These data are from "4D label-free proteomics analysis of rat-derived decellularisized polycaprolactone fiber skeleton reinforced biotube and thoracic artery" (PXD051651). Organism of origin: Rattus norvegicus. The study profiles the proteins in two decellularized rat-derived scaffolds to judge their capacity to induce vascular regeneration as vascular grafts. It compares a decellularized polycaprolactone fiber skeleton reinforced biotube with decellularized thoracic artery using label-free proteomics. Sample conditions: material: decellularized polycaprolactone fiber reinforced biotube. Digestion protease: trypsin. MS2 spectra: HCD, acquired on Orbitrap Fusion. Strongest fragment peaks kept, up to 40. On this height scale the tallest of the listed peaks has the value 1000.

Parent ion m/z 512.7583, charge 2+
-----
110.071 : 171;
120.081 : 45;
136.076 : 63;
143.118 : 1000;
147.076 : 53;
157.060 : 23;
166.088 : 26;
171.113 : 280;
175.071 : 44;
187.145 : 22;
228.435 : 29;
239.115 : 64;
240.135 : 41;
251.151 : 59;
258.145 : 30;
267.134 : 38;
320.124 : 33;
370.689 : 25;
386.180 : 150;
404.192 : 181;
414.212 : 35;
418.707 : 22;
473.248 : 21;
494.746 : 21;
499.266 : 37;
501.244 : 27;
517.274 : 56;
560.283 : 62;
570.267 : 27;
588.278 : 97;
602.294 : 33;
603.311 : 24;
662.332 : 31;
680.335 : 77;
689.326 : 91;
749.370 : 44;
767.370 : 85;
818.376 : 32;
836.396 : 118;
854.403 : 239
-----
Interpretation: GLSSYLHTF
Est. probability: 0.99
Calculated monoisotopic mass: 1023.5025 Da
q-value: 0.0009
From protein: Aminopeptidase N (Anpep, P15684)
Residues: 498-506
Taxon: Rattus norvegicus
Precursor neutral mass: 1023.502 Da
Residues the ladder does not order: G1-L2
Peaks accounted for:
-----
110.071 : 171 (imm H);
120.081 : 45 (imm F);
136.076 : 63 (imm Y);
143.118 : 1000 (a2);
147.076 : 53 (int SS-CO);
157.060 : 23 (int SS-H2O);
166.088 : 26 (y1);
171.113 : 280 (b2);
175.071 : 44 (int SS);
187.145 : 22 (n/a);
228.435 : 29 (n/a);
239.115 : 64 (int HT);
240.135 : 41 (b3-H2O);
251.151 : 59 (int LH);
258.145 : 30 (b3);
267.134 : 38 (y2);
320.124 : 33 (n/a);
370.689 : 25 (b7-H2O++);
386.180 : 150 (y3-H2O);
404.192 : 181 (y3);
414.212 : 35 (int YLH);
418.707 : 22 (y7-H2O++);
473.248 : 21 (n/a);
494.746 : 21 (n/a);
499.266 : 37 (y4-H2O);
501.244 : 27 (int SYLH);
517.274 : 56 (y4);
560.283 : 62 (n/a);
570.267 : 27 (n/a);
588.278 : 97 (n/a);
602.294 : 33 (n/a);
603.311 : 24 (b6-H2O);
662.332 : 31 (y5-H2O);
680.335 : 77 (y5);
689.326 : 91 (n/a);
749.370 : 44 (y6-H2O);
767.370 : 85 (y6);
818.376 : 32 (n/a);
836.396 : 118 (y7-H2O);
854.403 : 239 (y7)
-----